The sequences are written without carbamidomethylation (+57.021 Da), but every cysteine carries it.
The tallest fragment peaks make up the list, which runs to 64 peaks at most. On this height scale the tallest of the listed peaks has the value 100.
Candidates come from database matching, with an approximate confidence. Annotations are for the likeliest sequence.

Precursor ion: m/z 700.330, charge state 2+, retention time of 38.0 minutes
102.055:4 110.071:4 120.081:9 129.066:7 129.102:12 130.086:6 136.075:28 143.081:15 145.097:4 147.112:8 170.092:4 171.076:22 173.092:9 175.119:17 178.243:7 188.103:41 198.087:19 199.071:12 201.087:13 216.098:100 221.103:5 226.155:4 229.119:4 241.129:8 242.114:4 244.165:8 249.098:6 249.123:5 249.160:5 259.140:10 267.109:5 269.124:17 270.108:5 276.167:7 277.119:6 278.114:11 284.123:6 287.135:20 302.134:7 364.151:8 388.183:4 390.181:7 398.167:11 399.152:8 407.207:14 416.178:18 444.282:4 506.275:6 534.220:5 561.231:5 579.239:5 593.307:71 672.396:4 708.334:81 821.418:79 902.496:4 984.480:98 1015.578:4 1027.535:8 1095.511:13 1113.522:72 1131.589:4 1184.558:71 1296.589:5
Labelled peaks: 175.12 is y1 | 276.17 is y2 | 407.21 is y3 | 506.28 is y4 | 593.31 is y5 | 708.33 is y6 | 821.42 is y7 | 984.48 is y8 | 1113.52 is y9 | 1184.56 is y10 | 216.10 is b2 | 287.14 is b3 | 416.18 is b4 | 579.24 is b5 | 390.18 is y3-NH3 | 1095.51 is y9-H2O | 198.09 is b2-H2O | 199.07 is b2-NH3 | 269.12 is b3-H2O | 270.11 is b3-NH3 | 398.17 is b4-H2O | 399.15 is b4-NH3 | 561.23 is b5-H2O | 188.10 is a2 | 259.14 is a3 | 388.18 is a4 | 145.10 is int(TA-CO) | 173.09 is int(TA) | 201.09 is int(AE) | 229.12 is int(ID) | 284.12 is int(TAE-H2O) | 302.13 is int(TAE) | 364.15 is int(AEY) | 102.06 is Imm-E | 136.08 is Imm-Y
Ranking:
1. NTAEYIDSVMTR (0.99)
PTMs: none; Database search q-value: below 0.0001; Source protein: Protein translocase subunit SecY (secY, A0A0H5B617); Order taken from the database: N1-T2

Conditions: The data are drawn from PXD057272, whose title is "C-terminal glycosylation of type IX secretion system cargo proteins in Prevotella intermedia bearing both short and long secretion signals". Sample source (organism): Prevotella intermedia ATCC 25611 = DSM 20706. Conditions of this sample: strain: ATCC 25611; medium: brain-heart infusion and tryptic soy broth with hemin, vitamin K and cysteine; time: 24 h growth. enzyme=trypsin. Mass spectrometer used: Orbitrap Fusion Lumos.